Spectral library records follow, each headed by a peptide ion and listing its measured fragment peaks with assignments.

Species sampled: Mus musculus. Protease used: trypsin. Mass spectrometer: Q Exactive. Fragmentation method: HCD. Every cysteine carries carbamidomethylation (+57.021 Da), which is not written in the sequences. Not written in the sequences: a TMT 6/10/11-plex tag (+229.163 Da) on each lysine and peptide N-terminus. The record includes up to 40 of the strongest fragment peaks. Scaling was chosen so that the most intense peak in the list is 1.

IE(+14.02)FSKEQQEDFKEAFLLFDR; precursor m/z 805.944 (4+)
{112.087, 0.07} imm. R-NH3|{116.071, 0.12}|{120.081, 0.23} imm. F|{158.093, 0.11} y1-NH3|{173.150, 0.07}|{175.119, 0.93} y1|{186.153, 0.09}|{188.160, 0.08}|
{230.171, 1.00} intact tag|{273.120, 0.06} y2-NH3|{315.260, 0.17} a1|{343.255, 0.26} b1|{420.189, 0.05} y3-NH3|{437.215, 0.06} y3|{486.313, 0.17} b2|{539.341, 0.07} b5²⁺|
{550.299, 0.08} y4|{589.864, 0.06}|{603.862, 0.14} b6²⁺|{633.383, 0.08} b3|{663.385, 0.06} y5|{668.392, 0.07}|{757.932, 0.29} y10²⁺|{758.434, 0.31} y10²⁺ iso1|
{780.763, 0.10} b13³⁺|{810.454, 0.06} y6|{844.132, 0.07}|{853.467, 0.13} b15³⁺|{853.955, 0.24} b10²⁺|{854.459, 0.33} b10²⁺ iso1|{881.491, 0.15} y7|{891.160, 0.06} b16³⁺|
{891.494, 0.12} b16³⁺ iso1|{960.509, 0.08}|{998.206, 0.06}|{1010.532, 0.07} y8|{1016.214, 0.06} b19³⁺|{1016.550, 0.14} b19³⁺ iso1|{1021.883, 0.14}|{1455.764, 0.06}
Match confidence: fairly high, 90%

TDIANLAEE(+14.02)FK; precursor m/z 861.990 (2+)
{116.071, 0.04}|{120.081, 0.07} imm. F|{173.150, 0.06}|{175.119, 0.11}|{175.156, 0.03}|{176.160, 0.07}|{186.153, 0.06}|{188.160, 0.09}|
{230.170, 0.81} intact tag|{246.165, 0.05}|{248.181, 0.04}|{303.223, 0.08} a1|{331.218, 0.15} b1|{331.255, 0.03}|{374.260, 0.05}|{376.276, 0.35} y1|
{446.245, 1.00} b2|{523.345, 0.17} y2|{531.335, 0.05} a3|{559.329, 0.17} b3|{571.394, 0.15}|{630.366, 0.14} b4|{666.403, 0.17} y3|{716.417, 0.04} a5|
{744.409, 0.24} b5|{795.443, 0.08} y4|{829.499, 0.06} a6|{853.981, 0.04}|{857.494, 0.12} b6|{866.483, 0.13} y5|{928.532, 0.08} b7|{979.568, 0.05} y6|
{1057.574, 0.08} b8|{1093.611, 0.04} y7|{1164.643, 0.05} y8|{1181.630, 0.04}|{1200.631, 0.04} b9|{1278.729, 0.03}|{1552.815, 0.04}|{1567.848, 0.05}
Match confidence: fairly high, 90%